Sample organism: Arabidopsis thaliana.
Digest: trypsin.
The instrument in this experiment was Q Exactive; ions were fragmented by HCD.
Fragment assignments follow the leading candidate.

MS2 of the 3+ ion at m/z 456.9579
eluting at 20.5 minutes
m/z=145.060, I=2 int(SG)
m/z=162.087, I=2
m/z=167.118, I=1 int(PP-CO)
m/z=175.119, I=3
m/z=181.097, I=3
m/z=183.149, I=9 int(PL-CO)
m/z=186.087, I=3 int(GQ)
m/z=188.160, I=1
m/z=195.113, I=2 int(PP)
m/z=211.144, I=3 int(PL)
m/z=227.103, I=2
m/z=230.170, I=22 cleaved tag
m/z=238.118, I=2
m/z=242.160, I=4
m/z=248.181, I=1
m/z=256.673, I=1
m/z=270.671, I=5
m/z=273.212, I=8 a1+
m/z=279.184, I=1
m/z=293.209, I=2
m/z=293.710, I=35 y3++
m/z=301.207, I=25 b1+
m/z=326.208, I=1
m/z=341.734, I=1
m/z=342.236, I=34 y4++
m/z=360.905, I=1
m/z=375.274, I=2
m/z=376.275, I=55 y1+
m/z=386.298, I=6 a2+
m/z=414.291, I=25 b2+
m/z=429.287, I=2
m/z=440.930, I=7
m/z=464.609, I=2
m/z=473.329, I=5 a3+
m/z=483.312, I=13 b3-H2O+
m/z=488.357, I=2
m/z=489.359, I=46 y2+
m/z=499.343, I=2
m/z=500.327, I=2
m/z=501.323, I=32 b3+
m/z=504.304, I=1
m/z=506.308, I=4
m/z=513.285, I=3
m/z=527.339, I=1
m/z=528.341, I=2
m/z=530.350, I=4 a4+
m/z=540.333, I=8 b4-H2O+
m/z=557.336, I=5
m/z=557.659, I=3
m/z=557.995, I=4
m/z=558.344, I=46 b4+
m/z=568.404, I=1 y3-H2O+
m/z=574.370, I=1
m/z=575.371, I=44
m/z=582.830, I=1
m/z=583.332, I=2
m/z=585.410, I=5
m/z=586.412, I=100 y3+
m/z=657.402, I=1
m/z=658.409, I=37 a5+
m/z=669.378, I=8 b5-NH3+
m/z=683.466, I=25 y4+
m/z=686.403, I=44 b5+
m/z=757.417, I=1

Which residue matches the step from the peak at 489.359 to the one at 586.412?
Measured gap 97.053 versus residue mass 97.053: a match to proline (P).

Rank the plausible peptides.
(+229.16)-ALSGQPPLK(+229.16) (prob. 99%)

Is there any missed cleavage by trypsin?
Zero missed sites.

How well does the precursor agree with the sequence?
The calculated m/z comes out at 456.9587, for an error of -1.7 ppm.